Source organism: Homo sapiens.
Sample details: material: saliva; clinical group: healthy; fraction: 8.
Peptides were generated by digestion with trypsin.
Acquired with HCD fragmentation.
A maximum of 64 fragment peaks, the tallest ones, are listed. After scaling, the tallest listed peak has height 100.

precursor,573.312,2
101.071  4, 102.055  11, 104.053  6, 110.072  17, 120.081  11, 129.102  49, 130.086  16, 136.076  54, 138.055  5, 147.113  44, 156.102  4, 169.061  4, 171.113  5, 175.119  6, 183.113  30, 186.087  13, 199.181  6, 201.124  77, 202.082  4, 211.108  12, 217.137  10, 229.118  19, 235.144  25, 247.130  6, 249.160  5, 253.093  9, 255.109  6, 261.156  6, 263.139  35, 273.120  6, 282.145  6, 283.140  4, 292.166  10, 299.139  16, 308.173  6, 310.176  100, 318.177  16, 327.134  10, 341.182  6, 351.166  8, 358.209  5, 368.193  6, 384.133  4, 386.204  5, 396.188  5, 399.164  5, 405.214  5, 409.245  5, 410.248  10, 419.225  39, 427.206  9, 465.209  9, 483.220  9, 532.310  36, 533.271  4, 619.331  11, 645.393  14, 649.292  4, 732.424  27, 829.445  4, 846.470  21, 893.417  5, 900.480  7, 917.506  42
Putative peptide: Q(deam)VANSIITGNK
Conf.: high, 99%
Modified residues: deamidation on Q1
Elemental formula: C48H84N14O18
Theoretical neutral mass: 1144.6088 Da
Explained intensity: 51%
Protein: Transmembrane protease serine 11B (TMPRSS11B, Q86T26)
Neutral mass: 1144.609 Da
Order taken from the database: Q1-V2
Fragment matches: [(201.124, "a2"), (129.102, "y1-H2O"), (147.113, "y1"), (917.506, "y9"), (419.225, "y4"), (532.310, "y5"), (732.424, "y7"), (846.470, "y8"), (229.118, "b2"), (130.086, "y1-NH3"), (318.177, "y3"), (645.393, "y6"), (186.087, "internal AN"), (211.108, "b2-H2O"), (102.055, "a1"), (483.220, "b5-H2O"), (900.480, "y9-NH3"), (273.120, "internal ANS"), (282.145, "b3-H2O"), (261.156, "y2"), (255.109, "internal ANS-H2O"), (171.113, "internal VA"), (396.188, "b4-H2O"), (386.204, "internal ANSI"), (829.445, "y8-NH3"), (202.082, "internal NS")]